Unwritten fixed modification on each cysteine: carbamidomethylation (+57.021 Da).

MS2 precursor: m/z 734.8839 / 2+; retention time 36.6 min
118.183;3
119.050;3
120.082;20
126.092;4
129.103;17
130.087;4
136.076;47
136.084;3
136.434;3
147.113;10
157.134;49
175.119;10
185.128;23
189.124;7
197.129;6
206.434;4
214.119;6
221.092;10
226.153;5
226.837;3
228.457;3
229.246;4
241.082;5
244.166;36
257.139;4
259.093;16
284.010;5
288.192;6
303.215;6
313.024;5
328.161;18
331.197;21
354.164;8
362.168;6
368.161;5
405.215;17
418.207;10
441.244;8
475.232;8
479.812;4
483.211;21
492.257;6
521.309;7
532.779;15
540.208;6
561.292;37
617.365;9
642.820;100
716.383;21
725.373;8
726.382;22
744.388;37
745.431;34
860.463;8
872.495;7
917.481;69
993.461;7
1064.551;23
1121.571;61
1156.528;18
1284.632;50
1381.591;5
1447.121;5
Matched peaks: 147.113 y1 +K, 303.215 y2 +R, 745.431 y6, 860.463 y7 +D, 917.481 y8 +G, 1064.551 y9 +F, 532.779 y9^2, 1121.571 y10 +G, 561.292 y10^2, 1284.632 y11 +Y, 642.820 y11^2, 185.128 b2 +AI, 405.215 b4 +YG, 129.103 y1-H2O, 130.087 y1-NH3, 157.134 a2, 221.092 int YG, 368.161 int YGF, 120.082 imm F, 136.076 imm Y
Assignment: AIYGFGDQSNLRK (secure)
Modified residues: none | Formula: C65H101N19O20 | Calculated monoisotopic mass: 1467.7470 Da | Error: +4.2 ppm | Source protein: Saccharopine dehydrogenase-like oxidoreductase (SCCPDH, Q8NBX0) | Position in protein: 200-212 | Order not fixed by the main ion series: A1-I2, Q8-L11

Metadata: The sample under study is from Homo sapiens. Fragmentation method: HCD.